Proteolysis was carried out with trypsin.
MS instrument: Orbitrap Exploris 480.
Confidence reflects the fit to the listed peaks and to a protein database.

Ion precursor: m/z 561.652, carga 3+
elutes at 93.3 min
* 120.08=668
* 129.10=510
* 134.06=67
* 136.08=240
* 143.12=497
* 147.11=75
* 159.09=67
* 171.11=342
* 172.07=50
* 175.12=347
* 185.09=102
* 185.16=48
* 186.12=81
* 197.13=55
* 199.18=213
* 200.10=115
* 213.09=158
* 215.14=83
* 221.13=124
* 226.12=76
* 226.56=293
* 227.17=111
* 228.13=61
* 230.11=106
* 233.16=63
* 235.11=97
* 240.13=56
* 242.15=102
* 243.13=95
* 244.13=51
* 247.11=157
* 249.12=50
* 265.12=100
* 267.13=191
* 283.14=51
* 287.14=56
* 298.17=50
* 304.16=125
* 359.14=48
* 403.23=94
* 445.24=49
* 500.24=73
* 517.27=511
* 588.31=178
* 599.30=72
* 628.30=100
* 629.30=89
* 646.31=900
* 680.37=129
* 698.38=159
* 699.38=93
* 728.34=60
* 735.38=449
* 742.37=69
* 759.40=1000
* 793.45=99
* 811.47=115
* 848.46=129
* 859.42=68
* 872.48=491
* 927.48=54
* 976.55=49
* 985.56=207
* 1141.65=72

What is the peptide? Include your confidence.
GLAQTAGVLLLENVER (confident)

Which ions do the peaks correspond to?
y6 at 759.40 | y5 at 646.31 | y4 at 517.27 | a2 at 143.12 | y7 at 872.48 | y1 at 175.12 | b2 at 171.11 | int(LL-CO) at 199.18 | y8 at 985.56 | b8 at 698.38 | b8-H2O at 680.37 | y2 at 304.16 | int(AQ) at 200.10 | b9 at 811.47 | int(LL) at 227.17 | int(QT) at 230.11 | b3 at 242.15 | y5-H2O at 628.30 | b9-H2O at 793.45 | int(LE) at 243.13 | y3 at 403.23 | int(LE-CO) at 215.14 | y4-NH3 at 500.24 | y10 at 1141.65 | y6-NH3 at 742.37 | int(AGV) at 228.13 | y2-NH3 at 287.14